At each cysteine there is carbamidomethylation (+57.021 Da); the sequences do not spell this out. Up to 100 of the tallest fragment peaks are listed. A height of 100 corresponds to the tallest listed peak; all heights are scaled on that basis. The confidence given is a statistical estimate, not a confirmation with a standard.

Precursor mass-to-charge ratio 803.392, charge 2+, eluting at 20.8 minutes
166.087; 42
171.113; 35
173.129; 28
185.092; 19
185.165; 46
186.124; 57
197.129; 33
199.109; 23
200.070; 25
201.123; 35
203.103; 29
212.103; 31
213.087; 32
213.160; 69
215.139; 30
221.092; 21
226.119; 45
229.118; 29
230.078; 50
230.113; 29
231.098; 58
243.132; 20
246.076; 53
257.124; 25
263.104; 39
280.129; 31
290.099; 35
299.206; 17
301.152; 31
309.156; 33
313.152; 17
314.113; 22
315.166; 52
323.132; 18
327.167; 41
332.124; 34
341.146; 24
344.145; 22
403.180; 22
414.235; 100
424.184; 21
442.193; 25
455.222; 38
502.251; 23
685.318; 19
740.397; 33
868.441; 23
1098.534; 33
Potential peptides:
#1 IGKDPTQQTEIDNF: firm, 99%
PTMs: none
Chemical formula: C69H108N18O26
Calculated monoisotopic mass: 1604.7682 Da
Share of listed intensity explained: 33%
Peak assignments: 414.235 = b4; 166.087 = y1; 327.167 = int(PTQ); 263.104 = y2-NH3; 455.222 = int(PTQQ); 171.113 = b2; 309.156 = int(PTQ-H2O); 740.397 = b7; 1098.534 = b10; 280.129 = y2; 301.152 = int(GKD); 442.193 = int(DPTQ); 868.441 = b8; 685.318 = int(PTQQTE); 299.206 = b3

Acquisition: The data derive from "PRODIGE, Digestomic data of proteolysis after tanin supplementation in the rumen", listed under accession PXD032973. Origin (species): Medicago x varia. Sample preparation did not include digestion with a protease.